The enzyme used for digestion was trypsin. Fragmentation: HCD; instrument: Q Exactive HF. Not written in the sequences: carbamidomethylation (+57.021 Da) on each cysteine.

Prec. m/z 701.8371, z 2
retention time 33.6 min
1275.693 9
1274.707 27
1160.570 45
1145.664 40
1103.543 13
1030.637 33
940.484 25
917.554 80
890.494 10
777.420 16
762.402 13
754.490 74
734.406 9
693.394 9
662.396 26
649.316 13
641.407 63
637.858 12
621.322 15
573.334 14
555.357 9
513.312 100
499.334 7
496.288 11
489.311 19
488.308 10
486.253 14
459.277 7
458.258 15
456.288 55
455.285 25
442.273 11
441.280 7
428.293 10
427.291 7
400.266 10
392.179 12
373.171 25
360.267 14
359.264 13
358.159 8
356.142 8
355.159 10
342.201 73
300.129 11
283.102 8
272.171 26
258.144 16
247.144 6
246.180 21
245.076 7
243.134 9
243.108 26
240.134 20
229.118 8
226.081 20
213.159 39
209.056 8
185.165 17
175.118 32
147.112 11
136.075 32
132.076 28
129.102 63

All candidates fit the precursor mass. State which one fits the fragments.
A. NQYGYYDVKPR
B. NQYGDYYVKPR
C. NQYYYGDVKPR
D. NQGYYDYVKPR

Choose D, NQGYYDYVKPR. b and y ions matched in the spectrum: 8 for A, 8 for B, 6 for C and 11 for D.

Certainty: confident, 99%
Assignments: 1160.57 is y9; 136.08 is Imm-Y; 175.12 is y1; 662.40 is y5; 243.11 is b2; 272.17 is y2; 940.48 is y7; 226.08 is b2-17; 777.42 is y6; 1103.54 is y8; 300.13 is b3; 400.27 is y3; 283.10 is b3-17; 499.33 is y4
Further peaks fit a co-eluting peptide: KEDLYLKPIQR, 2+, precursor 701.90. Ions: 258.14 is b2; 373.17 is b3; 486.25 is b4; 513.31 is y4; 641.41 is y5; 649.32 is b5; 754.49 is y6; 762.40 is b6; 890.49 is b7; 917.55 is y7; 1030.64 is y8; 1145.66 is y9; 1274.71 is y10